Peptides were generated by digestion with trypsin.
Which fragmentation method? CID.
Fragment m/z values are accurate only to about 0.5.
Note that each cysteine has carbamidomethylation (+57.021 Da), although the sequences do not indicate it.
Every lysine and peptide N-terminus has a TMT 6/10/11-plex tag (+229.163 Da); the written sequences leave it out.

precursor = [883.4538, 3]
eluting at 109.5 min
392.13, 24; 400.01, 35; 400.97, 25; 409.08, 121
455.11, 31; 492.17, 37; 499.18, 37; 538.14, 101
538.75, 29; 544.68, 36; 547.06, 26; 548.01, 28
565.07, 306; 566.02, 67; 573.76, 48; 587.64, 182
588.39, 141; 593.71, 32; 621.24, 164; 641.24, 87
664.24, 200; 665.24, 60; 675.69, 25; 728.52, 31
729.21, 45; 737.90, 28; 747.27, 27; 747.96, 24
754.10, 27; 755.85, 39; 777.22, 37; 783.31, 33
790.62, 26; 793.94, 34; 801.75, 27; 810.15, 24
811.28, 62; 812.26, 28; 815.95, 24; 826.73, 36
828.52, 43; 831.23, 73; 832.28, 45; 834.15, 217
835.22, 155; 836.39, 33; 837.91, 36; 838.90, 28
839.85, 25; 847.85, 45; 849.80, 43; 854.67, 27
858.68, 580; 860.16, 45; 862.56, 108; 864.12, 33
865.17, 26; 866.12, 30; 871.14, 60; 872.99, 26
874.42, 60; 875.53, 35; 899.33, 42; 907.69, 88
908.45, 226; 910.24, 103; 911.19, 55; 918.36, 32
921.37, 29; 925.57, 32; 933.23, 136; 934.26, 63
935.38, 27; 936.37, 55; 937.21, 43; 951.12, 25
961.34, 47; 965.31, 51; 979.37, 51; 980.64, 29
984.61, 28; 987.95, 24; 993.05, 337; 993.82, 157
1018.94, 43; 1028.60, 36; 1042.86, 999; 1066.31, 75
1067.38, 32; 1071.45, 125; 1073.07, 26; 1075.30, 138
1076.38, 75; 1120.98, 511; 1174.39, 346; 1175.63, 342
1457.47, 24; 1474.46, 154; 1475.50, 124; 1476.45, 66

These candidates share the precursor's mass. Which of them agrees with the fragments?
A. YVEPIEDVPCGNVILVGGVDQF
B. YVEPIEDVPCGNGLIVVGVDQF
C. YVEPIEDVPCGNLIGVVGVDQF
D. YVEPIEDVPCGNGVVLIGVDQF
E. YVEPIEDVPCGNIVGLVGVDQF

E.

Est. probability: 0.99
Fragment matches: 409.08 = y3 | 492.17 = b2 | 538.14 = b7^2+ | 547.06 = y5-H2O | 565.07 = y5 | 566.02 = y5 13C | 587.64 = b8^2+ | 621.24 = b3 | 664.24 = y6 | 665.24 = y6 13C | 777.22 = y7 | 831.23 = b5 | 832.28 = b5 13C | 834.15 = y8 | 858.68 = b13^2+ | 908.45 = b14^2+ | 933.23 = y9 | 934.26 = y9 13C | 993.05 = b16^2+ | 1042.86 = b17^2+ | 1071.45 = b18^2+ | 1075.30 = b7 | 1076.38 = b7 13C | 1120.98 = b19^2+ | 1174.39 = b8 | 1474.46 = y14 | 1475.50 = y14 13C